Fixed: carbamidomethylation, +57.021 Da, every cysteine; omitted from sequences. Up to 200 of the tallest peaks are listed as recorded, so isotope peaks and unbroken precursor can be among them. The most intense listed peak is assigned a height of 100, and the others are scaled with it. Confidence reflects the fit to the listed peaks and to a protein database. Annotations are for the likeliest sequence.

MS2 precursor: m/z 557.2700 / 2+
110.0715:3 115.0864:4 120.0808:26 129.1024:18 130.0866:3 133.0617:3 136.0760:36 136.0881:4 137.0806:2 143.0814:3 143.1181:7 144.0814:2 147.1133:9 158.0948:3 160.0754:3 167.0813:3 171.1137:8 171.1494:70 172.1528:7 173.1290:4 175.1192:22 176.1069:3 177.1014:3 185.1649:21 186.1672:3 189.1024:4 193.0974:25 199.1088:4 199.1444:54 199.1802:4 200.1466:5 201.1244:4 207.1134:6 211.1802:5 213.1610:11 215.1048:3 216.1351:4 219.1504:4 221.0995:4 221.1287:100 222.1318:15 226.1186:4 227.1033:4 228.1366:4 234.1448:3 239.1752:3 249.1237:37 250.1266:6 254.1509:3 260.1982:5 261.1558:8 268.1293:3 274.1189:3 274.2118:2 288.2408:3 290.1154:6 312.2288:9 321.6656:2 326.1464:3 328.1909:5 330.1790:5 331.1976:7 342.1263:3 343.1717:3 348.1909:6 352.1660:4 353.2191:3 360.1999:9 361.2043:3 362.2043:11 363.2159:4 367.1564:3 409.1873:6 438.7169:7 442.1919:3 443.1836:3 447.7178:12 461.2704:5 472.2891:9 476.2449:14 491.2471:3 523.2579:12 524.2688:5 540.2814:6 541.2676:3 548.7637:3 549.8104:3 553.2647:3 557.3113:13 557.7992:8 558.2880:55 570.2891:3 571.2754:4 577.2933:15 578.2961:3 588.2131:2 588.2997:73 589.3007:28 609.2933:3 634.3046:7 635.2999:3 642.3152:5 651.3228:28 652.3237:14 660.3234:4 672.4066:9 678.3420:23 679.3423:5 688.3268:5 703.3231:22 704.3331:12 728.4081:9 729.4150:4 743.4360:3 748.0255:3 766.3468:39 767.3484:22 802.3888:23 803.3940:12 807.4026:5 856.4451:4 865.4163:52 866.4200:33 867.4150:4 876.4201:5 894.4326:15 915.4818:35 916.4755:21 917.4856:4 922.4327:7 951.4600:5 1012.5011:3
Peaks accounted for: 175.1192 is y1; 360.1999 is y3; 523.2579 is y4; 651.3228 is y5; 766.3468 is y6; 865.4163 is y7; 249.1237 is b2; 348.1909 is b3; 158.0948 is y1-NH3; 343.1717 is y3-NH3; 330.1790 is b3-H2O; 221.1287 is a2; 548.7637 is p-NH3++; 120.0808 is Imm-F; 136.0760 is Imm-Y; 137.0806 is Imm-Y iso1; 222.1318 is a2 iso1; 250.1266 is b2 iso1; 361.2043 is y3 iso1; 652.3237 is y5 iso1; 767.3484 is y6 iso1; 866.4200 is y7 iso1
Ranking:
- TFVDQYGQR (firm)
Mods: none; Chemical formula: C49H72N14O16; Precursor mass error: +0.3 ppm; Intensity explained: 33%; Bond coverage: 6 of 8; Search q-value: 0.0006; Taxon: Homo sapiens; Measured neutral mass: 1112.525 Da

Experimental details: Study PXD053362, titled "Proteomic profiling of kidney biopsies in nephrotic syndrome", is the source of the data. The biological material was derived from Homo sapiens. The proteins underwent trypsin digestion. The mass spectrometer used was Orbitrap Exploris 480, with HCD as the fragmentation method.